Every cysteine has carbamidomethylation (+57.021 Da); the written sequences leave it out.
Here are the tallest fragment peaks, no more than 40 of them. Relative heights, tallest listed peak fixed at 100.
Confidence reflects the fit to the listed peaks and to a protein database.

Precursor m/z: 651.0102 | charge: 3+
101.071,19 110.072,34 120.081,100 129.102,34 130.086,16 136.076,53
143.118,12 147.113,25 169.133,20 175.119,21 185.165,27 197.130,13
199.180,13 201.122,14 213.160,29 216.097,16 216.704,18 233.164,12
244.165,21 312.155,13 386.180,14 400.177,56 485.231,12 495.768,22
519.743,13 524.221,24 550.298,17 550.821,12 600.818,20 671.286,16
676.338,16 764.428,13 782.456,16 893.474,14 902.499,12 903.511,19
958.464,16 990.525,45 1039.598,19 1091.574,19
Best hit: DRDHFQLGSLSHLLNAK 0.90
PTMs: none
Theoretical neutral mass: 1950.0072 Da
Precursor error: +0.8 ppm
Intensity explained: 45%
Bonds covered: 7 of 16
From protein: AP-3 complex subunit beta-2 (AP3B2, Q13367)
Measured neutral mass: 1950.009 Da
Order not shown by the fragments: D1-H4, S9-L10, S11-A16
Marked peaks:
101.071,19(Imm-Q) 110.072,34(Imm-H) 120.081,100(Imm-F) 129.102,34(y(1)-18) 130.086,16(y(1)-17) 136.076,53(?)
143.118,12(?) 147.113,25(y(1)) 169.133,20(?) 175.119,21(?) 185.165,27(?) 197.130,13(?)
199.180,13(?) 201.122,14(y(2)-17) 213.160,29(?) 216.097,16(?) 216.704,18(?) 233.164,12(?)
244.165,21(?) 312.155,13(?) 386.180,14(?) 400.177,56(b(6)^2+) 485.231,12(b(8)^2+) 495.768,22(?)
519.743,13(b(9)-18^2+) 524.221,24(b(4)) 550.298,17(?) 550.821,12(?) 600.818,20(?) 671.286,16(b(5))
676.338,16(?) 764.428,13(y(7)-18) 782.456,16(y(7)) 893.474,14(?) 902.499,12(?) 903.511,19(?)
958.464,16(?) 990.525,45(?) 1039.598,19(y(10)) 1091.574,19(?)

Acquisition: Derived from Homo sapiens. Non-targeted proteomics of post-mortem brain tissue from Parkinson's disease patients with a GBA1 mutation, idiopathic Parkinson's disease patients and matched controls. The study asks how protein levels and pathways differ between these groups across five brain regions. Sample details: material: brain tissue; clinical group: idiopathic Parkinson's disease. Digest: trypsin. Acquired on Q Exactive HF with HCD.